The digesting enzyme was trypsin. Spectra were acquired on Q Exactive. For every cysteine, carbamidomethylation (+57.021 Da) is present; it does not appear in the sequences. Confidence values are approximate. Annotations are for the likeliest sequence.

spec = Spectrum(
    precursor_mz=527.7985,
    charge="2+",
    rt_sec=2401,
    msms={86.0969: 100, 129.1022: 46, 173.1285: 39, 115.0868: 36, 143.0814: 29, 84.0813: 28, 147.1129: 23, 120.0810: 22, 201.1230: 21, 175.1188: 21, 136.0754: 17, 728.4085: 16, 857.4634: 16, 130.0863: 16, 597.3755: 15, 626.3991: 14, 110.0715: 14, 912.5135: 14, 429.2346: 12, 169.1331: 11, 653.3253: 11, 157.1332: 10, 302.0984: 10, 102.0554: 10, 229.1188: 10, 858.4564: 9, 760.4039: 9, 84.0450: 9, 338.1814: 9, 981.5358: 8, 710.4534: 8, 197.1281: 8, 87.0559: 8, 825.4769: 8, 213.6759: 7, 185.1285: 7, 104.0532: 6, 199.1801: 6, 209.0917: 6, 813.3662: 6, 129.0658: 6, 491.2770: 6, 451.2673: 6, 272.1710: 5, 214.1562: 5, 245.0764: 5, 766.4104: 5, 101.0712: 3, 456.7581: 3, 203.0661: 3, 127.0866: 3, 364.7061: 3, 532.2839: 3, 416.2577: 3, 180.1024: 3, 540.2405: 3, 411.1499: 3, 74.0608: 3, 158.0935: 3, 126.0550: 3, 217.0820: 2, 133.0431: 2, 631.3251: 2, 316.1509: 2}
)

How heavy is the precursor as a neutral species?
Neutral mass: 1053.582 Da; formula: (m/z − 1.00728) × 2.

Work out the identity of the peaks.
147.1129 = y1 +K | 597.3755 = y5 | 710.4534 = y6 +I | 825.4769 = y7 +D | 912.5135 = y8 +S | 456.7581 = y8^2+ | 143.0814 = b2 +AA | 129.1022 = y1-H2O | 130.0863 = y1-NH3 | 115.0868 = a2 | 316.1509 = internal SDI | 338.1814 = internal ISH | 451.2673 = internal ISHL | 84.0813 = imm. K-NH3 | 86.0969 = imm. L/I | 110.0715 = imm. H

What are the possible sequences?
1) AASDISHLIK (99%)

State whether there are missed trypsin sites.
Missed cleavages: none.